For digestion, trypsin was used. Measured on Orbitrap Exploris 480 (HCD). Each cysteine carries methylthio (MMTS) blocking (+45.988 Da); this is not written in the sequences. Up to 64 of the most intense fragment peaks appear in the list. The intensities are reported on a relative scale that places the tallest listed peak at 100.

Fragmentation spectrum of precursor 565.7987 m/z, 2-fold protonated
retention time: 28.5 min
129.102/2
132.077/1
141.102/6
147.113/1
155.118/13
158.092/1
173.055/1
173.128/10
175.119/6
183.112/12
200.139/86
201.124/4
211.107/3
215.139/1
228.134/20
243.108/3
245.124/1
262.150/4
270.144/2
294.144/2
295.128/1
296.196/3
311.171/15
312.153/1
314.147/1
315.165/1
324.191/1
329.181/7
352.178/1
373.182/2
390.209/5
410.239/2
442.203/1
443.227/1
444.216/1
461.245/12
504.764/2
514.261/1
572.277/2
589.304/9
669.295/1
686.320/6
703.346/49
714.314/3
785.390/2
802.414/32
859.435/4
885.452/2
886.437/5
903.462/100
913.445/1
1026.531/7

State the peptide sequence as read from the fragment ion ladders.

The precursor's neutral mass is 1129.583 Da, given m/z 565.7987 and charge 2+.

The y ladder begins at 19.018 (water plus a proton) and is read from the C-terminus:
y1 175.119: +156.101 = R
y2 262.150: +87.031 = S
y3 390.209: +128.059 = Q
y4 461.245: +71.036 = A
y5 589.304: +128.059 = Q
y6 703.346: +114.042 = N
y7 802.414: +99.068 = V
y8 903.462: +101.048 = T
From the last y ion to the intact peptide (MH+): 227.13 = maybe A + R, or L/I + N, or Q + V; order not shown

Stepping through the b ions from the N-terminus, beginning from a proton (1.007):
b2 228.134: +227.127 = maybe A + R, or L/I + N, or Q + V; order not shown
b3 329.181: +101.047 = T

Reading, N- to C-terminus: <227.127>TVNQAQSR (unresolved stretches are given as masses).

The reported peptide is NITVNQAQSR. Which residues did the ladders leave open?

NI weighs 227.127, for the gap of 227.127.
The whole peptide comes to 1129.584 Da, against 1129.583 measured.

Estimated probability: 0.99
What each peak is: 158.092 = y(1)-NH3, 173.128 = internal-TV-CO, 175.119 = y(1), 183.112 = internal-TV-H2O, 200.139 = a(2), 201.124 = internal-TV, 211.107 = b(2)-NH3, 215.139 = internal-IT, 228.134 = b(2), 243.108 = internal-NQ, 245.124 = y(2)-NH3, 262.150 = y(2), 311.171 = b(3)-H2O, 312.153 = b(3)-NH3, 314.147 = internal-NQA, 315.165 = internal-TVN, 329.181 = b(3), 352.178 = y(6) 2+, 373.182 = y(3)-NH3, 390.209 = y(3), 410.239 = b(4)-H2O, 442.203 = internal-NQAQ, 443.227 = y(8)-H2O 2+, 444.216 = y(4)-NH3, 461.245 = y(4), 572.277 = y(5)-NH3, 589.304 = y(5), 686.320 = y(6)-NH3, 703.346 = y(6), 785.390 = y(7)-NH3, 802.414 = y(7), 885.452 = y(8)-H2O, 886.437 = y(8)-NH3, 903.462 = y(8)